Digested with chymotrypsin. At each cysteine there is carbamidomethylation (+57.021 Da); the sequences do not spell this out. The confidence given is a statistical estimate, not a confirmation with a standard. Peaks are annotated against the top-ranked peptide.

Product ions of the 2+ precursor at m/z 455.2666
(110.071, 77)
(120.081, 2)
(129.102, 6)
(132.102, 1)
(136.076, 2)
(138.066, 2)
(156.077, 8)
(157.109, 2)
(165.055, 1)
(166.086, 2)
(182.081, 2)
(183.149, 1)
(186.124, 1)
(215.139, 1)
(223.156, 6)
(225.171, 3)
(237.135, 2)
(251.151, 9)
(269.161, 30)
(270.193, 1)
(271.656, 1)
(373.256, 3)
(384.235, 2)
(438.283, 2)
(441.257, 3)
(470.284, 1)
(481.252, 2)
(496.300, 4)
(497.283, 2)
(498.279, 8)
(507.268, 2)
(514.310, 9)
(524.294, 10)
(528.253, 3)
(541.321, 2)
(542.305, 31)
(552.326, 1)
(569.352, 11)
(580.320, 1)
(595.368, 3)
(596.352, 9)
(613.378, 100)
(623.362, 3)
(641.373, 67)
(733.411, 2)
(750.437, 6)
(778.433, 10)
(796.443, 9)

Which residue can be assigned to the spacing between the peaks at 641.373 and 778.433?
The gap is 137.060, which matches histidine (H), residue mass 137.059.

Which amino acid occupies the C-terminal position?
Leucine or isoleucine, written L/I.

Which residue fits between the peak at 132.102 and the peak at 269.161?
The interval measures 137.059 and matches histidine (H), residue mass 137.059.

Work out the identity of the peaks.
132.102 y1 | 269.161 y2 | 270.193 b2 | 384.235 b3 | 441.257 b4 | 542.305 b5 | 271.656 b5++ | 641.373 b6 | 778.433 b7 | 251.151 y2-H2O | 524.294 b5-H2O | 623.362 b6-H2O | 514.310 a5 | 613.378 a6 | 750.437 a7 | 237.135 internal VH | 110.071 immonium H

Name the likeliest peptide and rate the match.
RLNGTVHL (confident, 99%)